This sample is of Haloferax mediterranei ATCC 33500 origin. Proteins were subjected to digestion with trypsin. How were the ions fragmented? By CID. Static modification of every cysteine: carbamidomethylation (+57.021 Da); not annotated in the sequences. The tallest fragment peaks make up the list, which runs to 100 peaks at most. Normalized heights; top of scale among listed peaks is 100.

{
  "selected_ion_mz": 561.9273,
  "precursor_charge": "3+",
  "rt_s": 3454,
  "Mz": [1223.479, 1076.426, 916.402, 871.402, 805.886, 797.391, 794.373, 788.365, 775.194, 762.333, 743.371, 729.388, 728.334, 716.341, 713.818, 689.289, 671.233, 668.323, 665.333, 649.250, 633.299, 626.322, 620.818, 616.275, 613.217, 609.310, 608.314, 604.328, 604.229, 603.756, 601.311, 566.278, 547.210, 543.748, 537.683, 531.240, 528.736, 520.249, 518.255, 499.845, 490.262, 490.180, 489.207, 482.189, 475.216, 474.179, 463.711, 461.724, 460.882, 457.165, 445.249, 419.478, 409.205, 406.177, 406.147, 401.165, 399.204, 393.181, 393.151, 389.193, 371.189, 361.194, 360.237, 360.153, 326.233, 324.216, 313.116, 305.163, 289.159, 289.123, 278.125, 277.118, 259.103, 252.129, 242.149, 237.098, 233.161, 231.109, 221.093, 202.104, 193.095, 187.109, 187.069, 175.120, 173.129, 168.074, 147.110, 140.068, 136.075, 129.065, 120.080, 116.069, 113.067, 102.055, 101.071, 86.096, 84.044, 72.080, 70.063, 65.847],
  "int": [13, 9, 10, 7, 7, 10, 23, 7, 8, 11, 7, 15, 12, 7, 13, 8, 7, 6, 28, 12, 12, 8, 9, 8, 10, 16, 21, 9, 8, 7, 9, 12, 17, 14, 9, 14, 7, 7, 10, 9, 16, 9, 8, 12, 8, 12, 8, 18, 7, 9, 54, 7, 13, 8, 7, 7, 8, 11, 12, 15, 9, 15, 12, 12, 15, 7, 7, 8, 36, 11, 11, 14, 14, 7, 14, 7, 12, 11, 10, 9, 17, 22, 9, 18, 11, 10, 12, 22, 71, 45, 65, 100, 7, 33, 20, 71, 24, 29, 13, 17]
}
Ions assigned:
175.120 y1
289.159 y2
445.249 y4
608.314 y5
665.333 y6
794.373 y7
461.724 y8++
518.255 y9++
129.065 b2
649.250 b6
762.333 b7
101.071 a2
371.189 internal LQE
72.080 V immonium
84.044 E-H2O immonium
86.096 L/I immonium
102.055 E immonium
120.080 F immonium
136.075 Y immonium
Proposed sequence: GAEDEFLQEGYGVNR
Reliability: 99%
Modified residues: none
Calculated monoisotopic mass: 1682.7536 Da
Bonds covered: 9 of 14
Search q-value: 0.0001